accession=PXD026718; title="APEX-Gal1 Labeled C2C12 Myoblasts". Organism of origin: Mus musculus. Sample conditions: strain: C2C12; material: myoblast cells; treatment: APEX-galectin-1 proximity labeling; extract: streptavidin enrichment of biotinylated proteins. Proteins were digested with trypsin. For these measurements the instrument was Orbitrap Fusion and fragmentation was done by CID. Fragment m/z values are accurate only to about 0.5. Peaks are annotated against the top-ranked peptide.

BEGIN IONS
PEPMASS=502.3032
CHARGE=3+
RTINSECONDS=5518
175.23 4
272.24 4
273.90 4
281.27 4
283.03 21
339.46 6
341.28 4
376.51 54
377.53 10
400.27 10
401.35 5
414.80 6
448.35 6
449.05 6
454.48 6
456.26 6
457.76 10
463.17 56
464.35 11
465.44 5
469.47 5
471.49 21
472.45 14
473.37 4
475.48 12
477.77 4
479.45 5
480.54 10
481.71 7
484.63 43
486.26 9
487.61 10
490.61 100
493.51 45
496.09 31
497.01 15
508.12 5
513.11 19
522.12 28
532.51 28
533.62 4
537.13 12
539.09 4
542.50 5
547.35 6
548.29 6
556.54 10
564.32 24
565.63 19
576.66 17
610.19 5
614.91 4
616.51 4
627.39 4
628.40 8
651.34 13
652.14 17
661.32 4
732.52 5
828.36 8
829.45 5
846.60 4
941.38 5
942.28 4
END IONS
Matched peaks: 463.17 y2 +SK[+229.1629], 564.32 y3 +T, 614.91 y9^2, 828.36 b7, 414.80 b7^2, 941.38 b8 +I, 471.49 b8^2, 522.12 b9^2 +T, 547.35 y3-NH3, 513.11 b4 or b9-H2O^2, 556.54 b10-H2O^2 or y8-H2O^2, 565.63 y8^2 or b10^2, 464.35 y2+i, 829.45 b7+i
Peptide matches:
1. LYVHTLTITSK[+229.1629]	98%
PTMs: a TMT 6/10/11-plex tag on K11 | Calculated monoisotopic mass: 1503.8864 Da | Mass error: +0.9 ppm | Intensity explained: 26% | Backbone bonds with an ion: 4 of 10